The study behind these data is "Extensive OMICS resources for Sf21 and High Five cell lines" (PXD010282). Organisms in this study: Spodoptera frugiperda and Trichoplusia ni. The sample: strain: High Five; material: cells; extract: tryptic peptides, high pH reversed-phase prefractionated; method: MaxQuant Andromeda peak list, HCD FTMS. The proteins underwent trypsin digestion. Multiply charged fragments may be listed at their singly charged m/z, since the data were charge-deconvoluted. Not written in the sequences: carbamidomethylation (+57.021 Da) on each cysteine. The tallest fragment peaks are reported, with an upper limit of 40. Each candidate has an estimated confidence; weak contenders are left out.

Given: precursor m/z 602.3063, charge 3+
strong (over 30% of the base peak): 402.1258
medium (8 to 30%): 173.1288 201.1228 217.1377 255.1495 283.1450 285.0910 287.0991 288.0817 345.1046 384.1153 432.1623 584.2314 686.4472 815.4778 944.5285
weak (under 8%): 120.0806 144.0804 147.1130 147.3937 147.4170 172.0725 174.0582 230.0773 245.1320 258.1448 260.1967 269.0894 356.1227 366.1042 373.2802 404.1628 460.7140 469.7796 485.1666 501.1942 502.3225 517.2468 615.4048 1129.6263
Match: MISADGTGQEEALELLK, 99%
Intensity explained: 20% | Bond coverage: 9 of 16 | Species: Trichoplusia ni | Measured neutral mass: 1803.897 Da
Assignments:
147.1130	y1
260.1967	y2
373.2802	y3
502.3225	y4
615.4048	y5
686.4472	y6
815.4778	y7
944.5285	y8
245.1320	b2
217.1377	a2